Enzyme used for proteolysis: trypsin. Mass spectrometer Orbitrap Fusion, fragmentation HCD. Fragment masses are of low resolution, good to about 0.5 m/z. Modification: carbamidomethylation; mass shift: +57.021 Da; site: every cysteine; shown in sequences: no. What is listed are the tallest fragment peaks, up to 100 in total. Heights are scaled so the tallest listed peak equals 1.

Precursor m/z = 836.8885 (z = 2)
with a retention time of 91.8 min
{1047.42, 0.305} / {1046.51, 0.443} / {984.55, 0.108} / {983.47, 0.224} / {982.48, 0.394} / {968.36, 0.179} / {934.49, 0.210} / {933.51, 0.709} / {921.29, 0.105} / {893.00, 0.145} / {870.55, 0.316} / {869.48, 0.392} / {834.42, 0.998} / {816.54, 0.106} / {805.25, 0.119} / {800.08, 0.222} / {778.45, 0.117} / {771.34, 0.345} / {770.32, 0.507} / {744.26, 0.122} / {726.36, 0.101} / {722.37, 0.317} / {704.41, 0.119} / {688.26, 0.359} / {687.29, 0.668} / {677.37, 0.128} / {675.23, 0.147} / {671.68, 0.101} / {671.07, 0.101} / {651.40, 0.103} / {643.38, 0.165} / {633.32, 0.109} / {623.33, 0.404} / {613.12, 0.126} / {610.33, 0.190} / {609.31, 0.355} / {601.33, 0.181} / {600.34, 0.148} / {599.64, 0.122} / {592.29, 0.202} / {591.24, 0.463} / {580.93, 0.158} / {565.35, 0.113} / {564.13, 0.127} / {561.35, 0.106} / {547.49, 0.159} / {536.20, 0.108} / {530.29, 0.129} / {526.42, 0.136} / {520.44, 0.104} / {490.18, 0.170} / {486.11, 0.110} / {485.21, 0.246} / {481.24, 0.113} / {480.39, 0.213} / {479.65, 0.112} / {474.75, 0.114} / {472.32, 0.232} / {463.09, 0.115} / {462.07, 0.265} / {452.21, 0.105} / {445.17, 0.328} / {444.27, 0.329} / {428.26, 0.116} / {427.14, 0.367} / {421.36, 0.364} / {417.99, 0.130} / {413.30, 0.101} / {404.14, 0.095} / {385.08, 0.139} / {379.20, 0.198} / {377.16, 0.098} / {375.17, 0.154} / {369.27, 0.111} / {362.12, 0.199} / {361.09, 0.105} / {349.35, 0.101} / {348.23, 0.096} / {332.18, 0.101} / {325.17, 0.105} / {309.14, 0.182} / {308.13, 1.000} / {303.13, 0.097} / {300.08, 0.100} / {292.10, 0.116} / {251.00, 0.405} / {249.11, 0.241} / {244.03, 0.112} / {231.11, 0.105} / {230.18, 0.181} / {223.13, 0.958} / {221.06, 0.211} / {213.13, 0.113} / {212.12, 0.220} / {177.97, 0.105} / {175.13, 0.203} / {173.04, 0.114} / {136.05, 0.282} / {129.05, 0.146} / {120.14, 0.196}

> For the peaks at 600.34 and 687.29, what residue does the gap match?
With a residue mass of 87.03, serine (S) matches the gap of 86.95.

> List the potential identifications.
SYGATFLVFSDYM[+15.9949]R, confident, 99%

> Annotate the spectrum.
120.14 Imm-F
136.05 Imm-Y
175.13 y1
223.13 a2
251.00 b2
308.13 b3
361.09 b4-H2O
379.20 b4
452.21 a5
485.21 y3
600.34 y4
609.31 b6-H2O
610.33 b6-H2O M+1
687.29 y5
688.26 y5 M+1
722.37 b7-H2O
834.42 y6
933.51 y7
934.49 y7 M+1
1046.51 y8
1047.42 y8 M+1

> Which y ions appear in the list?
y1, y3, y4, y5, y6, y7 and y8.

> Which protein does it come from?
Transketolase (tkt, A0ABU5LTT5, Sphingomonas sanguinis), residues 457 to 470; the same sequence is also encoded elsewhere (other genes: 3).